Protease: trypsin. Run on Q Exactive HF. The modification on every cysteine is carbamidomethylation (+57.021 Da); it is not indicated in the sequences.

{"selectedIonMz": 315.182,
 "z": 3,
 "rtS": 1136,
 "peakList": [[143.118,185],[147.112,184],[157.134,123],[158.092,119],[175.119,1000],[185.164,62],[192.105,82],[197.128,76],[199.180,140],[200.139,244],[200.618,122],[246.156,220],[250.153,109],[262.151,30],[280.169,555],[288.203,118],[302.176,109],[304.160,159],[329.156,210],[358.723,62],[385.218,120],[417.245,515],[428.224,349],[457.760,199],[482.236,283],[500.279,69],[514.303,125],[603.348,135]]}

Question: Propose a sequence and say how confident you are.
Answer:
  GRN[+0.9840]VVLER - very high

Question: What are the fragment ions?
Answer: 175.119 (y1 +R); 304.160 (y2 +E); 417.245 (y3 +L); 329.156 (b3 +GRN[+0.9840]); 428.224 (b4 +V); 158.092 (y1-NH3)

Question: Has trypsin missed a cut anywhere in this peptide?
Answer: 1, namely after R2.

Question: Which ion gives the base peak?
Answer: Assignment for m/z 175.119: y1, i.e. the last residue (R), charge 1+.

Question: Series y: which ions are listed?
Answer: y1, y2 and y3.

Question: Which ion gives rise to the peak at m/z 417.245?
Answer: m/z 417.245 is assigned as y3, that is, the last 3 residues (LER), charge 1+.